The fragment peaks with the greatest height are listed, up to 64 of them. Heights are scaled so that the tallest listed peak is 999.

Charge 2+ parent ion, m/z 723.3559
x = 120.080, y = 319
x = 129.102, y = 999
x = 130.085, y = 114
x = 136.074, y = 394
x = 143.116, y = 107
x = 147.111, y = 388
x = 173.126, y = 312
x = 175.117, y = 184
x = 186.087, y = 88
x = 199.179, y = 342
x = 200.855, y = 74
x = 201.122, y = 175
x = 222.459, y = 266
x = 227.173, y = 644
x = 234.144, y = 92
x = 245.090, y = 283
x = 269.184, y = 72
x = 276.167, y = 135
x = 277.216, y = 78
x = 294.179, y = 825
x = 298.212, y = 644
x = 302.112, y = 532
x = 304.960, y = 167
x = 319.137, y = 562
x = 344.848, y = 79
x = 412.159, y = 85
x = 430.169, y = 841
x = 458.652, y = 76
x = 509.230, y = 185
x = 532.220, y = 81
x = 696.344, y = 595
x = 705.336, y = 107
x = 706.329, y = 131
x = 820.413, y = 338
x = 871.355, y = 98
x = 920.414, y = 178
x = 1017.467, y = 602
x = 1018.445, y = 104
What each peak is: y(1) +K 147.111, y(8) 920.414, y(9) +P 1017.467, y(9)++ 509.230, b(2) +LL 227.173, b(3) +A 298.212, y(1)-H2O 129.102, y(1)-NH3 130.085, y(2)-NH3 201.122, a(2) 199.179
Peptide: LLAMPPNETC(+57.02)TAK (prob. 90%)
Mods: carbamidomethylation on C10; Formula: C61H104N16O20S2; Calculated monoisotopic mass: 1444.7054 Da; Explained intensity: 38%; Backbone bonds with an ion: 5 of 12; Source protein: HBS1-like protein (Hbs1l, Q69ZS7)

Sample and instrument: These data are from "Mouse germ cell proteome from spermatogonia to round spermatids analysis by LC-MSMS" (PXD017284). In terms of species, the sample is from Mus musculus. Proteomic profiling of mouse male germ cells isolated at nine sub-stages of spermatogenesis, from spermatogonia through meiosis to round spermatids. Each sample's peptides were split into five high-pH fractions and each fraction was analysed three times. Experimental condition: material: male germ cells; fraction: fraction 3. Digestion of the proteins employed trypsin. Mass spectrometer: Q Exactive HF. Fragmentation method: HCD.